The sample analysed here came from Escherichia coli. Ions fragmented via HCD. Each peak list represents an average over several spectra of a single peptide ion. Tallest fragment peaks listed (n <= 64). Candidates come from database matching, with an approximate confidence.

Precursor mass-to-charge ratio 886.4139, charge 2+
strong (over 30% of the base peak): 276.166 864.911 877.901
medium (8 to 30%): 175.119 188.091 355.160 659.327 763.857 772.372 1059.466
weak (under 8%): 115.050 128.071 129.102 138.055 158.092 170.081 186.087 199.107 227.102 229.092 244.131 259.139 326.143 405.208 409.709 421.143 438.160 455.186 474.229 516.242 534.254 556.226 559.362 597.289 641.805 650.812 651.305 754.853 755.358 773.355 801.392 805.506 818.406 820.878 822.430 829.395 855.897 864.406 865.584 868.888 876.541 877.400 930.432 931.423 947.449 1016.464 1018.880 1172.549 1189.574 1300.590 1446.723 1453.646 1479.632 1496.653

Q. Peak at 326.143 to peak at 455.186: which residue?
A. gap=129.043; residue=glutamate (E); residue mass=129.043

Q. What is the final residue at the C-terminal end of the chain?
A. Arginine (R)

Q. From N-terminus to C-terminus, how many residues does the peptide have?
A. 14 residues in total.

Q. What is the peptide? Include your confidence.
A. (+43.01)-ANPEQLEEQREETR - confident, 99%

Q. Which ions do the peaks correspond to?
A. 115.05 [b1], 158.09 [y1-NH3], 175.12 [y1], 199.11 [int. PE-CO], 227.10 [int. PE], 229.09 [b2], 259.14 [y2-NH3], 276.17 [y2], 326.14 [b3], 355.16 [int. PEQ], 405.21 [y3], 438.16 [b4-NH3], 455.19 [b4], 474.23 [y7^2], 516.24 [y4-H2O], 534.25 [y4], 597.29 [int. PEQLE], 650.81 [y10-NH3^2], 651.31 [y10-NH3^2+i], 659.33 [y10^2], 763.86 [y12-NH3^2], 772.37 [y12^2], 801.39 [y6-NH3], 818.41 [y6], 820.88 [y13-NH3^2], 829.40 [y13^2], 877.40 [precursor-H2O^2], 877.90 [precursor-NH3^2], 930.43 [y7-NH3], 931.42 [y7-NH3+i], 947.45 [y7], 1059.47 [y8-NH3], 1172.55 [y9-NH3], 1189.57 [y9], 1300.59 [y10-NH3], 1479.63 [b12-NH3], 1496.65 [b12]

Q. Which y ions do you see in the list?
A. y1, y2, y3, y4, y6, y7, y9, y10, y12 and y13.

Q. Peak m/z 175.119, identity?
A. The peak at m/z 175.119 is the ion y1, which here means the last residue (R), charge 1+.

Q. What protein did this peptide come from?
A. Regulator of ribonuclease activity B (rraB, P0AF90), residues 2 to 15.

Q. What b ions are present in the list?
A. b1, b2, b3, b4 and b12.